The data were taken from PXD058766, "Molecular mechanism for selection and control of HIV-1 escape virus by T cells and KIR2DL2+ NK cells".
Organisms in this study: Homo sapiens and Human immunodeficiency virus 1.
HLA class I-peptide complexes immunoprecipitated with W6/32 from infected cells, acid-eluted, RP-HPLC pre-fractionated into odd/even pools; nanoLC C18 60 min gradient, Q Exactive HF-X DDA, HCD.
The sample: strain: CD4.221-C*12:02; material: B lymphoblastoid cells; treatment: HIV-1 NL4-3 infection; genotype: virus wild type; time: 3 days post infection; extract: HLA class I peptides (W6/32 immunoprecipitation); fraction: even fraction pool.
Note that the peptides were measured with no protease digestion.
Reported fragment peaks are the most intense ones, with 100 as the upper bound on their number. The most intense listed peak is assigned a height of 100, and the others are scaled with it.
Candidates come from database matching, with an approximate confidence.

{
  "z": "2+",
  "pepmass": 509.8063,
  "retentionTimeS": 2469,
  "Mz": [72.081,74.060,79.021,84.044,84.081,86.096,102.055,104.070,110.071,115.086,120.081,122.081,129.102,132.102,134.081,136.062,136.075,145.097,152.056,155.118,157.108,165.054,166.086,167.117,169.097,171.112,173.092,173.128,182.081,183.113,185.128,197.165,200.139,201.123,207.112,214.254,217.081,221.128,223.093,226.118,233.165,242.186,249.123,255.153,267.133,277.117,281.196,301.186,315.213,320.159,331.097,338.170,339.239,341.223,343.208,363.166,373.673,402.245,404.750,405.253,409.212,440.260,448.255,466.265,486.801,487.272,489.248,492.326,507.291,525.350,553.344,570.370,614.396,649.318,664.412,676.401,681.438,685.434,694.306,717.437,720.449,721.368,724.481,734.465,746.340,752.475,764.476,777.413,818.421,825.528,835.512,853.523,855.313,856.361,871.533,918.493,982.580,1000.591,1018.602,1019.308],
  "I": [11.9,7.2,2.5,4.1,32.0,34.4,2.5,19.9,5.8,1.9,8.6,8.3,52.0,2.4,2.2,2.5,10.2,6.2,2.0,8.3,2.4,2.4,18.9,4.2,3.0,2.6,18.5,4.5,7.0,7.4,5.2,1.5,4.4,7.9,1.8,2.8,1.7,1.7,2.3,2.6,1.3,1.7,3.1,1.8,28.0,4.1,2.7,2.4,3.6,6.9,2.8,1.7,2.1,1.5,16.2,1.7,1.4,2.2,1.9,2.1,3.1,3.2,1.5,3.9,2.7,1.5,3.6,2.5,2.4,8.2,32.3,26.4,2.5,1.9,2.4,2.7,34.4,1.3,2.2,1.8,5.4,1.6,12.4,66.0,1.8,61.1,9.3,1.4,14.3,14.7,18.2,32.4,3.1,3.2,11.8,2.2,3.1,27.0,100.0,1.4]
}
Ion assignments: 166.09 y1 +F | 267.13 y2 +T | 338.17 y3 +A | 466.27 y4 +K | 676.40 y6 +PL | 343.21 b3 +RSV | 440.26 b4 +P | 553.34 b5 +L | 681.44 b6 +K | 341.22 b6^2 | 752.48 b7 +A | 853.52 b8 +T | 249.12 y2-H2O | 320.16 y3-H2O | 448.26 y4-H2O | 664.41 b6-NH3 | 734.47 b7-H2O | 835.51 b8-H2O | 315.21 a3 | 525.35 a5 | 724.48 a7 | 825.53 a8 | 1018.60 precursor | 145.10 internal AT-CO | 173.09 internal AT | 200.14 internal KA | 242.19 internal LK | 301.19 internal KAT | 339.24 internal PLK | 72.08 imm V | 74.06 imm T | 84.08 imm K-NH3 | 86.10 imm L/I | 120.08 imm F
Rank 1: RSVPLKATF, confident
Chemical formula: C47H79N13O12; Calculated monoisotopic mass: 1017.5971 Da; Precursor mass error: +0.9 ppm; Bond coverage: 6 of 8; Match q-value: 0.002; Precursor neutral mass: 1017.598 Da; Order not shown by the fragments: R1-V3